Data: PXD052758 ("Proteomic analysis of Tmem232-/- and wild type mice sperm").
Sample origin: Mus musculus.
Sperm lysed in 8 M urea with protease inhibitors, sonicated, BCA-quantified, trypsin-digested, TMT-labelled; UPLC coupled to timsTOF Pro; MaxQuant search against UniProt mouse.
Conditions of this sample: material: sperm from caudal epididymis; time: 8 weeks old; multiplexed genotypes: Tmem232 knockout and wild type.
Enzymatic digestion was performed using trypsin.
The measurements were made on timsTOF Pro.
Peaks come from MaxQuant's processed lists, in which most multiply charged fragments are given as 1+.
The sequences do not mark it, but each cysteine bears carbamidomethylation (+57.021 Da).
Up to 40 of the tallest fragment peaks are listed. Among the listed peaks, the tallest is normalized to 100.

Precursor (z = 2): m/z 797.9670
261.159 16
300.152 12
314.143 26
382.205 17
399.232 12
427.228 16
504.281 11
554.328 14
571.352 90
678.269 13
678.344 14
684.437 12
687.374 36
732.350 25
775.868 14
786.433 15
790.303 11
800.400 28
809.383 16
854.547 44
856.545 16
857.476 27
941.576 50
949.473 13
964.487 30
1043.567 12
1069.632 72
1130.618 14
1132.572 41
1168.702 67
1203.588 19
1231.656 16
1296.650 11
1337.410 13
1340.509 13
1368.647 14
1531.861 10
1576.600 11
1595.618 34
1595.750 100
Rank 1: GAQGIVQSGLIPSLVR, probability 90%
Calculated mass: 1593.9202 Da | Precursor error: -0.5 ppm | Matched intensity: 39% | Bond coverage: 7 of 15 | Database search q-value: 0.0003 | Protein match: Radial spoke head 14 homolog (Rsph14, Q9D3W1) | Residues: 141-156 | Taxon: Mus musculus | Precursor neutral mass: 1593.919 Da | Residues whose order the peaks leave open: G1-G4, G9-L10, P12-R16
Fragment ions: y5 571.352; y10 1069.632; y11 1168.702; y9 941.576; y8 854.547; b4 314.143; b5 427.228; y5-NH3 554.328; y6 684.437; a5 399.232